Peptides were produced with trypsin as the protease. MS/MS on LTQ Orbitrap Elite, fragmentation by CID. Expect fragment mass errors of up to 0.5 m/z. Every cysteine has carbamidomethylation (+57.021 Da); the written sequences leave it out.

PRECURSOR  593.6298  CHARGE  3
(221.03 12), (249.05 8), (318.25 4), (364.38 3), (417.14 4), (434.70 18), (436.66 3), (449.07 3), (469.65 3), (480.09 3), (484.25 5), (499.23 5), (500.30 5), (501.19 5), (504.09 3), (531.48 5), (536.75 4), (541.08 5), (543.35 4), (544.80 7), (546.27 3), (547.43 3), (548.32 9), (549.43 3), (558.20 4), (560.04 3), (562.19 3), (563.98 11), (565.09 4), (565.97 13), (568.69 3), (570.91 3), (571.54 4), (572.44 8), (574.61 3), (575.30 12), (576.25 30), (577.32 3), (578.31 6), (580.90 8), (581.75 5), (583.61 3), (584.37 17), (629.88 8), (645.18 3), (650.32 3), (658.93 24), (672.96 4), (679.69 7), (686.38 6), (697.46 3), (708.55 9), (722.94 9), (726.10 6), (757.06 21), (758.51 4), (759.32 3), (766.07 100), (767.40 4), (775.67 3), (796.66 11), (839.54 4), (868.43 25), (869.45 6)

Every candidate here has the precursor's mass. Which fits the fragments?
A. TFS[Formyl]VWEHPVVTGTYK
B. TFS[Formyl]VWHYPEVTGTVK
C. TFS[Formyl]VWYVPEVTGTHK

C, TFS[Formyl]VWYVPEVTGTHK. Counting the matched b and y ions gives 9 for A, 8 for B and 11 for C.

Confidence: 85%
Peak assignments: 766.07: y13++, 868.43: y8, 658.93: y11++, 757.06: y13-H2O++, 434.70: y8++, 565.97: y10++, 221.03: a2, 708.55: y12++, 249.05: b2, 869.45: y8 M+1, 839.54: y14++, 543.35: y5